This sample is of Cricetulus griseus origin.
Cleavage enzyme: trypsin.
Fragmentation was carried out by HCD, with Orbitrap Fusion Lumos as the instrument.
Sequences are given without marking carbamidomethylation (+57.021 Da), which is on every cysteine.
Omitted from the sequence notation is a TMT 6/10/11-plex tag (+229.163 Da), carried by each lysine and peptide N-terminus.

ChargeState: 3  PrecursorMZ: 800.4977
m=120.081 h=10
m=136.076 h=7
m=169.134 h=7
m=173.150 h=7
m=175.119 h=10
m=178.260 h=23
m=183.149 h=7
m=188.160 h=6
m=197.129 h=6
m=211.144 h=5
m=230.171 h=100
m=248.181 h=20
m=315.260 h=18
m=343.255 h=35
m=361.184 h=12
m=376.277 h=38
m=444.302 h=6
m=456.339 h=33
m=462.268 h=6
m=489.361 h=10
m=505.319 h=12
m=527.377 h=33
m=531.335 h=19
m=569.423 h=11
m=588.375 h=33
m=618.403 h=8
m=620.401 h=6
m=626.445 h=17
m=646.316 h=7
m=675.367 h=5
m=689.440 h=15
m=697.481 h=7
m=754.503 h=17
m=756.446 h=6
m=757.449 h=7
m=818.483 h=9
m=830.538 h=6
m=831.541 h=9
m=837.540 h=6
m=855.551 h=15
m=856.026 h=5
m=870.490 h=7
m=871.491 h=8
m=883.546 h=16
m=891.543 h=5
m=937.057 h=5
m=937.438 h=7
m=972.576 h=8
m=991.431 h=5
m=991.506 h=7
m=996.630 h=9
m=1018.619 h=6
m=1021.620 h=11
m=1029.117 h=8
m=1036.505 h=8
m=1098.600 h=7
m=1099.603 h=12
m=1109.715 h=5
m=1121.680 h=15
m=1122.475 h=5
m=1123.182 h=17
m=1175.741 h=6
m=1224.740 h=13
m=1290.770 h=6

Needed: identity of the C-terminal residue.
Lysine, K.

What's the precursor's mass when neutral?
A neutral mass of 2398.471 Da follows from (m/z − 1.00728) × 3.

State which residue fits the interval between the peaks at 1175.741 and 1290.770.
The distance between the peaks is 115.029, which fits the residue mass of aspartate (D), 115.027.

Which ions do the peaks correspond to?
376.28 = y1, 505.32 = y2, 618.40 = y3, 689.44 = y4, 818.48 = y5, 1175.74 = y6, 588.38 = y6++, 1290.77 = y7, 937.06 = y12++, 972.58 = y13++, 1029.12 = y14++, 343.26 = b1, 456.34 = b2, 527.38 = b3, 626.45 = b4, 754.50 = b5, 883.55 = b6, 996.63 = b7, 1109.72 = b8, 1224.74 = b9, 856.03 = b11++, 891.54 = b12++, 315.26 = a1, 855.55 = a6, 230.17 = whole tag

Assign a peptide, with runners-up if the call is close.
LLAVQELLDKEALEK
Est. probability: 99%
Probable second peptide in the scan: TISPQNIDILQNPLMIK [z=3] - 444.30 = b2, 489.36 = y2, 531.34 = b3, 620.40 = y3, 756.45 = b5, 830.54 = y5, 870.49 = b6, 1098.60 = b8